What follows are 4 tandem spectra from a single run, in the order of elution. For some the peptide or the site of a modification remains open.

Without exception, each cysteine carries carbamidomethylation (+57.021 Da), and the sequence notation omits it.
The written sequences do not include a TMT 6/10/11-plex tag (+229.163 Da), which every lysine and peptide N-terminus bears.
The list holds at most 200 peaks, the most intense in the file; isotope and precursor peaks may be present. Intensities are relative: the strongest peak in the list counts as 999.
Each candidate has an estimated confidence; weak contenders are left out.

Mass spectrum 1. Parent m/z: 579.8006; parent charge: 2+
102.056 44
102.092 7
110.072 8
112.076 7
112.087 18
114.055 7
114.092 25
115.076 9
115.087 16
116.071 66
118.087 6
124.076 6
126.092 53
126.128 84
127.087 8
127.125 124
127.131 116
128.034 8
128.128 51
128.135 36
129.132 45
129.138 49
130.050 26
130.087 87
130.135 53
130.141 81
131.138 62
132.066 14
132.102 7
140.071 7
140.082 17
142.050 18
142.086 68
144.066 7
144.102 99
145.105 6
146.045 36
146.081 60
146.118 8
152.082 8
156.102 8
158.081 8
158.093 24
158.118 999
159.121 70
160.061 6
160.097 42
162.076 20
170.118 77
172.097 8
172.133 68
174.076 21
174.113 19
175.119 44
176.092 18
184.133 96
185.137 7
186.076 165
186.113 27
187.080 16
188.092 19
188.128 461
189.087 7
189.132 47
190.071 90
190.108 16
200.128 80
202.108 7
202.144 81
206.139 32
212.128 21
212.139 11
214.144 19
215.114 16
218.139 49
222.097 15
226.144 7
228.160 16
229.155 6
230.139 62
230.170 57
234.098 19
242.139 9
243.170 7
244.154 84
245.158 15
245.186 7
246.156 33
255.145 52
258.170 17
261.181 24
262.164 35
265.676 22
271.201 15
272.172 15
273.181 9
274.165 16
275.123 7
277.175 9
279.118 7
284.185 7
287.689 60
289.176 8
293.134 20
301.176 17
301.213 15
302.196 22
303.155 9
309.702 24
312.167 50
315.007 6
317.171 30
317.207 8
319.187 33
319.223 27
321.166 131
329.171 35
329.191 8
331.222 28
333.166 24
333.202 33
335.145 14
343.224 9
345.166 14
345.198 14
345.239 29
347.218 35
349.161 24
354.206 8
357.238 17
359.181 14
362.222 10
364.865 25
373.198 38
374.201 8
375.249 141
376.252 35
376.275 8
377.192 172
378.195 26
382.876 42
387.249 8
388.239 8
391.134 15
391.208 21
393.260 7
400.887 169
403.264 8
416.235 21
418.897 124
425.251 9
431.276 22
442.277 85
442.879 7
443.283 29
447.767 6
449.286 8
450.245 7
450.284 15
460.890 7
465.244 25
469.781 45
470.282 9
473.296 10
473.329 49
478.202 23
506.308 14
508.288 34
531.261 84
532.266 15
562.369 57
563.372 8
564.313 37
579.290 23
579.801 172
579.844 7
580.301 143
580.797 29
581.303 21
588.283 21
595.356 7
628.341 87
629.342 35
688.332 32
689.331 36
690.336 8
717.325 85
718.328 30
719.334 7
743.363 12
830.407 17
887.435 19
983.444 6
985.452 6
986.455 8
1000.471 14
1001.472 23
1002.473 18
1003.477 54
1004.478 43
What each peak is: 102.056 (immonium E) | 112.087 (immonium R-17) | 126.128 (reporter) | 127.125 (reporter) | 127.131 (reporter) | 128.128 (reporter) | 128.135 (reporter) | 129.132 (reporter) | 129.138 (reporter) | 130.135 (reporter) | 130.141 (reporter) | 131.138 (reporter) | 158.093 (y1-17) | 175.119 (y1) | 230.170 (cleaved tag) | 255.145 (y2-17) | 272.172 (y2) | 312.167 (y3-17) | 329.191 (y3) | 388.239 (a2) | 416.235 (b2) | 425.251 (y4-17) | 442.277 (y4) | 443.283 (y4 isotope) | 531.261 (b3) | 532.266 (b3 isotope) | 579.801 (precursor^2) | 580.301 (precursor^2 isotope) | 580.797 (precursor^2 2nd isotope) | 581.303 (precursor^2 3rd isotope) | 588.283 (b4) | 628.341 (y6) | 629.342 (y6 isotope) | 689.331 (a5) | 690.336 (a5 isotope) | 717.325 (b5) | 718.328 (b5 isotope) | 719.334 (b5 2nd isotope) | 743.363 (y7) | 830.407 (b6) | 887.435 (b7)
Suggested sequence: GEDGEIGPR
How sure: very likely
Alternatives: nothing close
Precursor mass error: -1.1 ppm

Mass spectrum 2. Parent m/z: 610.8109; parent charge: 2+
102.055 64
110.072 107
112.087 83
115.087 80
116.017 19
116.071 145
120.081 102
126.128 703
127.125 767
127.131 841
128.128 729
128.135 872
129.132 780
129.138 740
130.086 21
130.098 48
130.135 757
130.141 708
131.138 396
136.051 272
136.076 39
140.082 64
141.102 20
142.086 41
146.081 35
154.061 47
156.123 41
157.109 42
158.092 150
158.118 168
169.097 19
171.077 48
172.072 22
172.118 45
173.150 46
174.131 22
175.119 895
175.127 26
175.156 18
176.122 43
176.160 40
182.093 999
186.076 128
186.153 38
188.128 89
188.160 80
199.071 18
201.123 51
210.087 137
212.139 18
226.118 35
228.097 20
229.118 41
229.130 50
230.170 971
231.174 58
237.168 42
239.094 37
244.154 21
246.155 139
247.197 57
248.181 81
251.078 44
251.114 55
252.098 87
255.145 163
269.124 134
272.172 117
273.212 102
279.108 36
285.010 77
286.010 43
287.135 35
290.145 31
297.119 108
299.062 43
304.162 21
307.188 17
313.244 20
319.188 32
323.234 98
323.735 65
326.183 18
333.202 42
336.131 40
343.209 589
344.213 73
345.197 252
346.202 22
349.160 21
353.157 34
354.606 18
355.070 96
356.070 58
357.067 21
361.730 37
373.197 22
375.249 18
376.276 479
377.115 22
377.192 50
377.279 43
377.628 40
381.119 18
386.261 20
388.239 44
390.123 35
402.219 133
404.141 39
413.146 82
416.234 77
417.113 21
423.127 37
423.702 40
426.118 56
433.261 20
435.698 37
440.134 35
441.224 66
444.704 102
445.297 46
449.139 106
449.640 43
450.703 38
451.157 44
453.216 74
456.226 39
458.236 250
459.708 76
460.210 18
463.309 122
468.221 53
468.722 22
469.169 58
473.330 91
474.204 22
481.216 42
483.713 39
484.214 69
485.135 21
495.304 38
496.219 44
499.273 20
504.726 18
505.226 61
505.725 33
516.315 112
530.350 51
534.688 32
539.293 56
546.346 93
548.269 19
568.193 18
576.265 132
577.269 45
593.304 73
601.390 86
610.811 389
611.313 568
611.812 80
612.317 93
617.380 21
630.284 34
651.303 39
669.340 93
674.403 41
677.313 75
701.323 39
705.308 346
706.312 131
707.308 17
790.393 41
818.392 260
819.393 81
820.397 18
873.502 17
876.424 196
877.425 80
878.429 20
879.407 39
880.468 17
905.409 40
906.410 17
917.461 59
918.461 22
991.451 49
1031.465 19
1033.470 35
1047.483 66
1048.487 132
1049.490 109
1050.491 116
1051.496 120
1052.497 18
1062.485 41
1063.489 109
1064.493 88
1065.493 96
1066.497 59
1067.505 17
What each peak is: 102.055 (immonium E) | 112.087 (immonium R-17) | 126.128 (reporter) | 127.125 (reporter) | 127.131 (reporter) | 128.128 (reporter) | 128.135 (reporter) | 129.132 (reporter) | 129.138 (reporter) | 130.135 (reporter) | 130.141 (reporter) | 131.138 (reporter) | 157.109 (y1-18) | 158.092 (y1-17) | 175.119 (y1) | 176.122 (y1 isotope) | 230.170 (cleaved tag) | 231.174 (cleaved tag isotope) | 287.135 (y2-17) | 304.162 (y2) | 345.197 (b1) | 346.202 (b1 isotope) | 388.239 (a2) | 416.234 (b2) | 474.204 (internal ACEL) | 516.315 (y4) | 548.269 (a3) | 576.265 (b3) | 577.269 (b3 isotope) | 610.811 (precursor^2) | 611.313 (precursor^2 isotope) | 611.812 (precursor^2 2nd isotope) | 612.317 (precursor^2 3rd isotope) | 677.313 (a4) | 705.308 (b4) | 706.312 (b4 isotope) | 790.393 (a5) | 818.392 (b5) | 819.393 (b5 isotope) | 820.397 (b5 2nd isotope) | 876.424 (y7) | 877.425 (y7 isotope) | 878.429 (y7 2nd isotope) | 917.461 (b6) | 918.461 (b6 isotope)
Suggested sequence: DACELVER
How sure: near certain
Alternatives: nothing close
Precursor mass error: +0.2 ppm

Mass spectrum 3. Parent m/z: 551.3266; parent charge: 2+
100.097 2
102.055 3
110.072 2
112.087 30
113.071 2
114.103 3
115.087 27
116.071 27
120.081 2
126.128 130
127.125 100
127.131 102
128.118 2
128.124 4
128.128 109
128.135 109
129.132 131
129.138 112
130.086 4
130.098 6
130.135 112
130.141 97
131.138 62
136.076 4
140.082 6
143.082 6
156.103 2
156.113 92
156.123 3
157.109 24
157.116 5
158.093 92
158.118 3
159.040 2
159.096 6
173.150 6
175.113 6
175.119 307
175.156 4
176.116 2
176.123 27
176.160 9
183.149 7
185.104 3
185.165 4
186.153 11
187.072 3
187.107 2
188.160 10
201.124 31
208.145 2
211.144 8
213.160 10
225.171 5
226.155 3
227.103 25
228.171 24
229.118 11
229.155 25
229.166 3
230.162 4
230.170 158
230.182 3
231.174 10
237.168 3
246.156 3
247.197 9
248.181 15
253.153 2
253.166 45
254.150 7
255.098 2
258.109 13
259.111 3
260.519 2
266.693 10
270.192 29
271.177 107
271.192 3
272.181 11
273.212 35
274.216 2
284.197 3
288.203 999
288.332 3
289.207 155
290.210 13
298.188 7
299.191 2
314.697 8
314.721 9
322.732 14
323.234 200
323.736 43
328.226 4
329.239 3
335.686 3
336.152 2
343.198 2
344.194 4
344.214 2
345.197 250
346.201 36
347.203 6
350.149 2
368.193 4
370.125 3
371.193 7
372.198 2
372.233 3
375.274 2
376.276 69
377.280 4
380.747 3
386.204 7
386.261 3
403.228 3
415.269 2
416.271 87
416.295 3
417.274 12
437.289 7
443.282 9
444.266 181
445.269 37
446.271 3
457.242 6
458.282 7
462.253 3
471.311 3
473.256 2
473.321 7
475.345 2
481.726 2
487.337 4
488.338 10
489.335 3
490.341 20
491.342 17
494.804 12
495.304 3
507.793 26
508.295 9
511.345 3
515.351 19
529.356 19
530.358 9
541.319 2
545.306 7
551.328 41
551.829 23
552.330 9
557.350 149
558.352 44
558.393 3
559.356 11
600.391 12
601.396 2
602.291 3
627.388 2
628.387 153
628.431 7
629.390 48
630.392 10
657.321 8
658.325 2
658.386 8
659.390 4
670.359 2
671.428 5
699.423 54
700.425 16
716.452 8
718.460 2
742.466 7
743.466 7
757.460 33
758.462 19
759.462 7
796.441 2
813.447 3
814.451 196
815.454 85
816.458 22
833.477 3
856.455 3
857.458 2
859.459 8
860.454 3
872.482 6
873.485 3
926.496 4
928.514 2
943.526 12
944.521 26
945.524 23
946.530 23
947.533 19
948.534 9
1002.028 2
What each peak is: 112.087 (immonium R-17) | 115.087 (internal AA-28) | 126.128 (reporter) | 127.125 (reporter) | 127.131 (reporter) | 128.124 (reporter) | 128.128 (reporter) | 128.135 (reporter) | 129.132 (reporter) | 129.138 (reporter) | 130.135 (reporter) | 130.141 (reporter) | 131.138 (reporter) | 143.082 (internal AA) | 157.109 (y1-18) | 158.093 (y1-17) | 159.096 (y1-17 isotope) | 175.119 (y1) | 176.123 (y1 isotope) | 185.165 (internal VL-28) | 187.072 (internal AD) | 201.124 (internal DL-28) | 213.160 (internal VL) | 229.118 (internal DL) | 230.170 (cleaved tag) | 231.174 (cleaved tag isotope) | 258.109 (internal AAD) | 259.111 (internal AAD isotope) | 270.192 (y2-18) | 271.177 (y2-17) | 272.181 (y2-17 isotope) | 284.197 (internal VLA) | 288.203 (y2) | 289.207 (y2 isotope) | 290.210 (y2 2nd isotope) | 345.197 (b1) | 346.201 (b1 isotope) | 347.203 (b1 2nd isotope) | 371.193 (internal LAAD) | 372.198 (internal LAAD isotope) | 386.204 (y3-17) | 403.228 (y3) | 416.271 (a2) | 417.274 (a2 isotope) | 444.266 (b2) | 445.269 (b2 isotope) | 446.271 (b2 2nd isotope) | 457.242 (y4-17) | 529.356 (a3) | 530.358 (a3 isotope) | 545.306 (y5) | 551.328 (precursor^2) | 551.829 (precursor^2 isotope) | 552.330 (precursor^2 2nd isotope) | 557.350 (b3) | 558.352 (b3 isotope) | 559.356 (b3 2nd isotope) | 600.391 (a4) | 601.396 (a4 isotope) | 628.387 (b4) | 629.390 (b4 isotope) | 630.392 (b4 2nd isotope) | 658.386 (y6) | 659.390 (y6 isotope) | 671.428 (a5) | 699.423 (b5) | 700.425 (b5 isotope) | 757.460 (y7) | 758.462 (y7 isotope) | 759.462 (y7 2nd isotope) | 796.441 (b6-18) | 814.451 (b6) | 815.454 (b6 isotope) | 816.458 (b6 2nd isotope)
Suggested sequence: DVLAADLR
How sure: near certain
Alternatives: nothing close
Precursor mass error: -0.6 ppm

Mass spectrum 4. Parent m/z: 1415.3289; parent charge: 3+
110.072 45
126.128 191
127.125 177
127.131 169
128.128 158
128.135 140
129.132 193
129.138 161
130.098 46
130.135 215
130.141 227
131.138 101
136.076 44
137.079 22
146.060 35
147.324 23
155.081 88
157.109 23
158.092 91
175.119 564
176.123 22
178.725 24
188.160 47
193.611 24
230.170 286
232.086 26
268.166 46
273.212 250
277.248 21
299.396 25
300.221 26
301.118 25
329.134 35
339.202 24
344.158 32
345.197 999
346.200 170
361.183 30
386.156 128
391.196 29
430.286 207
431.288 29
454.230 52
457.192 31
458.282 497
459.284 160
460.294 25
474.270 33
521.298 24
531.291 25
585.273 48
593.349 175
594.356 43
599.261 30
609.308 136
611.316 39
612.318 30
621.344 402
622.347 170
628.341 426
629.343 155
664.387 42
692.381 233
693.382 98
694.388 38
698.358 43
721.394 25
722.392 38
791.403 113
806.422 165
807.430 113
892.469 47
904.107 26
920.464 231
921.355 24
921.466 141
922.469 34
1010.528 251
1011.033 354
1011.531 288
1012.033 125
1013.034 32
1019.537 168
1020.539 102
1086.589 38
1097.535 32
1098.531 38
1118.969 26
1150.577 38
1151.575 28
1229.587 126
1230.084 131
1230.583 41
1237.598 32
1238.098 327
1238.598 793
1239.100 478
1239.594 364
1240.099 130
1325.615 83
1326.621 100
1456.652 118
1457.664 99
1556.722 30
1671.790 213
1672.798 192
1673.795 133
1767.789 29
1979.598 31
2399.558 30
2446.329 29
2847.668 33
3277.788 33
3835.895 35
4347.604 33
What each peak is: none made
Suggested sequence: no confident match

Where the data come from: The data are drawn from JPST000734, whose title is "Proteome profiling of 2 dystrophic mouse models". Source organism: Mus musculus. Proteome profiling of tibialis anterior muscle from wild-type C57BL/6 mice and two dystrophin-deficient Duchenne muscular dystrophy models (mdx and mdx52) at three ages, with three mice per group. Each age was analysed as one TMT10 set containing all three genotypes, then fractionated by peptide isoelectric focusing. Sample details: strain: C57BL/6 background; material: tibialis anterior muscle; health: mixed: healthy and Duchenne muscular dystrophy models; time: 16 weeks of age; multiplexed genotypes: wild type, mdx, mdx52 (3 mice each); fraction: IEF fraction 20. Protease: trypsin. The spectra come from Q Exactive, and fragmentation was by HCD.